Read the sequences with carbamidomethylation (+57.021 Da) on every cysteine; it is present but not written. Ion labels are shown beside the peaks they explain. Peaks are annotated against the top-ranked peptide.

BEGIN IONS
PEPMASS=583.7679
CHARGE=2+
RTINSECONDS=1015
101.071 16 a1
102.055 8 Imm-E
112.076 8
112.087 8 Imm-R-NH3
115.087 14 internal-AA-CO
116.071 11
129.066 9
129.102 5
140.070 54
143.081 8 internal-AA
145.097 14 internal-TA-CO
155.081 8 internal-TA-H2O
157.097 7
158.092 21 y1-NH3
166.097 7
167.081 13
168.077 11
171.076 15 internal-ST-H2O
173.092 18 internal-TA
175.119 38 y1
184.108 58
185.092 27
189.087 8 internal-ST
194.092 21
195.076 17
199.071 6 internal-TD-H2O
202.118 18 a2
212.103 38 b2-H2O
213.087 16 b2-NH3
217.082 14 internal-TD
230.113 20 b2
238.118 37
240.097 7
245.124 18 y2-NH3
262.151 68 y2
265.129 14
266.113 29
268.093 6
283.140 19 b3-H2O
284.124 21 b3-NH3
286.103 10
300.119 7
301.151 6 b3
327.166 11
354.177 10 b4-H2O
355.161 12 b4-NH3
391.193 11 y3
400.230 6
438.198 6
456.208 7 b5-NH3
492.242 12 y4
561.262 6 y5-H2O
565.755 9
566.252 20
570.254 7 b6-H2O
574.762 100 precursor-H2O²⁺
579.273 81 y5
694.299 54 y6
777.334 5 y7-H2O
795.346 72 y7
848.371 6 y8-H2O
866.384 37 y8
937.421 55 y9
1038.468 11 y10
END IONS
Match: QTAATDSTESR
Conf.: 99%
Next best: none
PTMs: none
Molecular formula: C44H75N15O22
Calculated mass: 1165.5211 Da
Matched intensity: 69%
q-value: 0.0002
Source protein: BMA-ZTF-4 (bma-ztf-4, A0A0J9XRS2)
Protein's organism: Brugia malayi
Measured neutral mass: 1165.521 Da

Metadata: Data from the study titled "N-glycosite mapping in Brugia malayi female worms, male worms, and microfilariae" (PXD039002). Material from Brugia malayi was analysed. Sample details: material: microfilariae; time: microfilariae; treatment: PNGase F deglycosylation in 18O water; extract: total tryptic peptides (no enrichment). Enzyme: trypsin. Mass spectrometer: Q Exactive. Fragmentation method: HCD.